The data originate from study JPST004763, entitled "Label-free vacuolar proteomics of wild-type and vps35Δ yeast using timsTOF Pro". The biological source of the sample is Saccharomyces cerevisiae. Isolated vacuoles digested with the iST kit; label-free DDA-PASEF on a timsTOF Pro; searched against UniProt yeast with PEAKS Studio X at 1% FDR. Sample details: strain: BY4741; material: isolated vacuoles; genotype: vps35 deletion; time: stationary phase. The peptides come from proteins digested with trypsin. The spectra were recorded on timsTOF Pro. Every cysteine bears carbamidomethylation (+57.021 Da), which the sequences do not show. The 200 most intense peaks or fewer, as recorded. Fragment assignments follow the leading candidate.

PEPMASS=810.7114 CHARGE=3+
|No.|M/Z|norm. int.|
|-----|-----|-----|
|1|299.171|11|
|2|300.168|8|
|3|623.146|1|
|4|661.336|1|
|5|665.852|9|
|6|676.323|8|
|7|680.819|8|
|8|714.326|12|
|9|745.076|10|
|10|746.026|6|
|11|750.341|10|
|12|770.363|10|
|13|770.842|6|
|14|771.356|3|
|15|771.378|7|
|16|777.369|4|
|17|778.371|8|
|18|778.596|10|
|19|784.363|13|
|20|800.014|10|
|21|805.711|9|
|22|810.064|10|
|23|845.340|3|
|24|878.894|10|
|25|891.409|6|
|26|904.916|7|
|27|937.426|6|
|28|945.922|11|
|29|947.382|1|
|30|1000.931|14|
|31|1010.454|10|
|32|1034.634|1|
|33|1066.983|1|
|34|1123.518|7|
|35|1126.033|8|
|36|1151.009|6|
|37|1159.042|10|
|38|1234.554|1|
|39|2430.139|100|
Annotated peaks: y6 (676.323); y7 (777.369); y8 (891.409); y19^2 (1123.518); y20^2 (1159.042); b3 (299.171); b13^2 (770.363); y17-H2O^2 (1000.931); b16-NH3^2 (904.916); parent (2430.139)
Match: IANIEQNHLDNNYNTAETNNK, probability 90%
Modified residues: none | Calculated mass: 2429.1207 Da | Precursor error: -3.4 ppm | Explained intensity: 47% | Backbone bonds with an ion: 6 of 20 | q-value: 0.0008 | Source protein: Nucleoporin ASM4 (ASM4, Q05166) | Location: 237-257 | Organism: Saccharomyces cerevisiae | Observed mass: 2429.112 Da